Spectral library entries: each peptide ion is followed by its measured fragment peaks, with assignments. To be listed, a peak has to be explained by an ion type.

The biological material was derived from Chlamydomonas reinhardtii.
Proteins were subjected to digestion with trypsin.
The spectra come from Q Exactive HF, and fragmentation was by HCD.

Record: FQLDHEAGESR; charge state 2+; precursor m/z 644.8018
1013.45, 74 y9
900.37, 71 y8
785.35, 187 y7
648.29, 144 y6
519.25, 211 y5
486.23, 75 b4-H2O
393.18, 73 y7^2
276.13, 184 b2
262.15, 280 y2
259.11, 73 b2-NH3
253.09, 75 int(DH)
245.13, 243 y2-NH3
175.12, 713 y1
158.09, 208 y1-NH3
120.08, 999 immonium F
112.09, 219 immonium R-NH3
110.07, 346 immonium H
101.07, 66 immonium Q
Reliability: confident, 99%

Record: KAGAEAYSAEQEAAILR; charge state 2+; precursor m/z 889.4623
1649.80, 319 y16
1578.76, 324 y15
1321.68, 590 y12
1250.63, 778 y11
1087.57, 909 y10
1000.53, 245 y9
929.50, 196 y8
800.45, 253 y7
543.36, 357 y5
528.28, 136 b6
329.14, 329 int(AEQ)
328.20, 120 b4
300.20, 120 a4
288.20, 137 y2
272.12, 123 int(AEA)
258.11, 383 int(EQ)
201.09, 219 int(AE)
200.14, 145 b2
183.11, 130 b2-NH3
175.12, 999 y1
158.09, 123 y1-NH3
136.07, 302 immonium Y
129.06, 198 int(AG)
Reliability: confident, 99%